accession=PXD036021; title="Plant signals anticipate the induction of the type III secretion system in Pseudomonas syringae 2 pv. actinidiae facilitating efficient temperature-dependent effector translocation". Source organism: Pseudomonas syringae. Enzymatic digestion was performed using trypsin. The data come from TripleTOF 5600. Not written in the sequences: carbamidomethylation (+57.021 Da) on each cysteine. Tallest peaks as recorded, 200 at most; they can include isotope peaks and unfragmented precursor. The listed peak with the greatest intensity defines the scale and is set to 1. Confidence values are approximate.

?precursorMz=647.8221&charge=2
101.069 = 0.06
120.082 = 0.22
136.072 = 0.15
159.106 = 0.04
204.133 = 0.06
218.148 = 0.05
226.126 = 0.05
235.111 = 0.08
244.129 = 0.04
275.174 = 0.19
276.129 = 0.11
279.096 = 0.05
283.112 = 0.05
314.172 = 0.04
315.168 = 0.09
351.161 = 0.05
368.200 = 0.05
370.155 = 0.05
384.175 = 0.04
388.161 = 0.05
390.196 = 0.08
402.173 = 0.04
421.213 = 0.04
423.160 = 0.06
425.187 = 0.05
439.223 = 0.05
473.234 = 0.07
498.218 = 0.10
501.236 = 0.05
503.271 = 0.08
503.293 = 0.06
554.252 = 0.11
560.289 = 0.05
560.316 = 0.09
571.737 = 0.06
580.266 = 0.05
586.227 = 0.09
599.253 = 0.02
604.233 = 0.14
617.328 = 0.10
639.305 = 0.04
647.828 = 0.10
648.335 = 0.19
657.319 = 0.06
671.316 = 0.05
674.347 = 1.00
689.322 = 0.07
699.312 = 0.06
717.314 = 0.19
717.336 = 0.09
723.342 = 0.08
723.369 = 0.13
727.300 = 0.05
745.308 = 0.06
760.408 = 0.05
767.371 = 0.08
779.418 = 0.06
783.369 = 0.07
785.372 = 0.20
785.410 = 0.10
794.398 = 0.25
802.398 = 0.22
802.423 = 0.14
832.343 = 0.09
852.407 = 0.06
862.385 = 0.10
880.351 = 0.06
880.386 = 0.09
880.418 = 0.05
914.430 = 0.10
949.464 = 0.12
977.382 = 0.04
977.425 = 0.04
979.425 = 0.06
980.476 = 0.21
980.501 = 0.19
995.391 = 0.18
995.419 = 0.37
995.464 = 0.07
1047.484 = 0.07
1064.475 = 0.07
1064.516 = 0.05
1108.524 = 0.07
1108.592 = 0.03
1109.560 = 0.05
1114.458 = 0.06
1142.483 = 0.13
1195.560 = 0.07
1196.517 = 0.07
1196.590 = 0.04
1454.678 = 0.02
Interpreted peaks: y2 +GK = 204.133, y5 +DLQ = 560.289, y6 +Y = 723.369, y7 +A = 794.398, y8 +W = 980.476, y10 +GA = 1108.524, y11 +S = 1195.560, b3 +VSG = 244.129, b4 +A = 315.168, b5 +W = 501.236, b7-H2O = 717.336, b8-H2O = 832.343, precursor-NH3 2+ = 639.305, Imm-Q = 101.069, Imm-Y = 136.072
ID: VSGAWAYDLQGK
Confidence: 0.90
Next best: -
Modifications: none
Elemental formula: C59H87N15O18
Theoretical neutral mass: 1293.6354 Da
Error: -4.4 ppm
Backbone bonds with an ion: 8 of 11
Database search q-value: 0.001
Observed mass: 1293.630 Da
Residues the ladder does not order: D8-Q10, G11-K12
Another precursor seems to contribute: YSHTDLYDFQGNIDGAK (3+), giving y2 = 218.148, b3 = 388.161, y4 = 390.196, b5 = 604.233, b6 = 717.314, y8 = 802.398, y9 = 949.464